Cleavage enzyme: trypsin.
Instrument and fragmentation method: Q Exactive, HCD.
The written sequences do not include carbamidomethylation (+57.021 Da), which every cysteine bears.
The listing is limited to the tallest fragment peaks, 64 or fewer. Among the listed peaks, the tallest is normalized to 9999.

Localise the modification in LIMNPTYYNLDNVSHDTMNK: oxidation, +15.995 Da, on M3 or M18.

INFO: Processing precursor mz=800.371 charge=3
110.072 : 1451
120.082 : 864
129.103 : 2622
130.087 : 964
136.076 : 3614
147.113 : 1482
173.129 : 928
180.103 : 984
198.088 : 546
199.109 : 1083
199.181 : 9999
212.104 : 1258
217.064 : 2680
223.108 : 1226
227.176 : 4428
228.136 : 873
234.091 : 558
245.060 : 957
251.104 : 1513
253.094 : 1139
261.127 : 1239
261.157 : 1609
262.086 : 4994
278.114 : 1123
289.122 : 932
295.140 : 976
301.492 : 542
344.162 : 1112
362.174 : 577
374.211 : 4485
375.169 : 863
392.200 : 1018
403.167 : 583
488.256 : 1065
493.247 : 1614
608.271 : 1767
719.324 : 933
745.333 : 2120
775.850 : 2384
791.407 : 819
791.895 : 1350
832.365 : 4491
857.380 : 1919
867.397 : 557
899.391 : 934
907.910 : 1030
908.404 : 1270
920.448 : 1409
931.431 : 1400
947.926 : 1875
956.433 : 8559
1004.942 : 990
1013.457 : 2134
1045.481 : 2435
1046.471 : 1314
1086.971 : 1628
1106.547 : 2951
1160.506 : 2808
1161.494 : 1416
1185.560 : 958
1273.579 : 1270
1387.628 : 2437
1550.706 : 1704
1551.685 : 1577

The answer is M3, corresponding to LIM[Oxidation]NPTYYNLDNVSHDTMNK. For b3+ at 374.211, y7+ at 832.365 and y16++ at 956.433, M3 gives a match and placement on M18 gives none.

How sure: high
Labelled peaks: 110.072: Imm-H | 129.103: y1-H2O+ | 130.087: y1-NH3+ | 136.076: Imm-Y | 147.113: y1+ | 199.109: internal-PT | 199.181: a2+ | 212.104: internal-NP | 227.176: b2+ | 228.136: internal-NL | 234.091: internal-M[Oxidation]N-CO | 253.094: internal-HD | 261.127: internal-IM[Oxidation] | 261.157: y2+ | 262.086: internal-M[Oxidation]N | 278.114: internal-YN | 344.162: internal-PTY-H2O | 362.174: internal-PTY | 374.211: b3+ | 375.169: y3-NH3+ | 392.200: y3+ | 488.256: b4+ | 493.247: y4+ | 608.271: y5+ | 745.333: y6+ | 775.850: y13++ | 832.365: y7+ | 857.380: y14++ | 899.391: y15-NH3++ | 907.910: y15++ | 908.404: y15++ 13C | 931.431: y8+ | 947.926: y16-NH3++ | 956.433: y16++ | 1004.942: y17-NH3++ | 1013.457: y17++ | 1045.481: y9+ | 1086.971: y18++ | 1160.506: y10+ | 1273.579: y11+ | 1387.628: y12+ | 1550.706: y13+